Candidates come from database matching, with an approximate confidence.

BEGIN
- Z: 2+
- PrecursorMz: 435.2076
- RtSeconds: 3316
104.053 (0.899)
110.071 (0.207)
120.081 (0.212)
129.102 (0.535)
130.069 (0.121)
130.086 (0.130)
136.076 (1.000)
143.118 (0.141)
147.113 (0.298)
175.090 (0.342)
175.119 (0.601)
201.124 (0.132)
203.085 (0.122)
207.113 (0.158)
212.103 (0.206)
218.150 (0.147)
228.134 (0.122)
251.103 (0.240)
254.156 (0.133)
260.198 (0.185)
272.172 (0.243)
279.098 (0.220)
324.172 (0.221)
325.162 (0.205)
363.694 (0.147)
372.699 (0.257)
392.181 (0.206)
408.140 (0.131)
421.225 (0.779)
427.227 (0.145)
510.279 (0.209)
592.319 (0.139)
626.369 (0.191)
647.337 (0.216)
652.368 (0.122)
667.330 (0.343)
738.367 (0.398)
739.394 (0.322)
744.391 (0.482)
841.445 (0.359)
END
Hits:
1. MAYDEIK [90%]
Modifications: none | Theoretical neutral mass: 868.4001 Da | Precursor mass error: +0.7 ppm | Share of listed intensity explained: 41% | Backbone bonds with an ion: 4 of 6 | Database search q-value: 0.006 | Precursor neutral mass: 868.401 Da | Order not shown by the fragments: Y3-E5
Interpreted peaks:
104.05  Imm-M
129.10  y1-H2O
130.09  y1-NH3
136.08  Imm-Y
147.11  y1
175.09  a2
203.09  b2
260.20  y2
325.16  y5-H2O²⁺
408.14  internal YDE
667.33  y5
738.37  y6

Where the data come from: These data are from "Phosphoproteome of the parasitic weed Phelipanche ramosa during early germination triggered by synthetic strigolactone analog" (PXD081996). Sample details: organism: Phelipanche ramosa; material: seeds. Protease used: trypsin. Instrument: Orbitrap Exploris 240; fragmentation: HCD.